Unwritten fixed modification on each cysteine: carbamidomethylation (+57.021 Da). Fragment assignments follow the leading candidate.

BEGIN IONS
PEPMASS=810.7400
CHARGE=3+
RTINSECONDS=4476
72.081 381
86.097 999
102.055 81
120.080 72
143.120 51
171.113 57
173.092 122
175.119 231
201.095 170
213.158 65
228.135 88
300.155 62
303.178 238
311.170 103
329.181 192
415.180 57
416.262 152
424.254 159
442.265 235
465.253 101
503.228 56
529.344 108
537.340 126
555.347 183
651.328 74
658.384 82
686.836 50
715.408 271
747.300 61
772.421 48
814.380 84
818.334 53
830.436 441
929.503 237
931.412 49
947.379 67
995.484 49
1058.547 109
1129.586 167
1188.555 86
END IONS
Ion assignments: y1 at 175.119 | y2 at 303.178 | y3 at 416.262 | y4 at 529.344 | y5 at 658.384 | y6 at 715.408 | y7 at 830.436 | y8 at 929.503 | y8++ at 465.253 | y9 at 1058.547 | y10 at 1129.586 | b2 at 228.135 | b3 at 329.181 | b4 at 442.265 | b5 at 555.347 | b11 at 1188.555 | b3-H2O at 311.170 | b4-H2O at 424.254 | b5-H2O at 537.340 | GL internal at 171.113 | EGL internal at 300.155 | AEVD internal at 415.180 | immonium V at 72.081 | immonium L/I at 86.097 | immonium E at 102.055
Candidates, best first:
  LNTIISEACEGLAEVDGELIQR | 99%
Theoretical neutral mass: 2429.2108 Da
Intensity explained: 82%
Protein match: Ribonucleoside-diphosphate reductase (HU747_11200, A0ABR6V8I6)
Location: 165-186
Taxon: Pseudomonas taiwanensis
Neutral mass: 2429.198 Da
Residues the ladder does not order: L1-N2, S6-G11

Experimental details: Origin (species): Pseudomonas taiwanensis. Sample details: strain: VLB120; material: cells. The proteins had been digested by trypsin. The mass spectrometer used for acquisition was 6550 iFunnel Q-TOF LC/MS.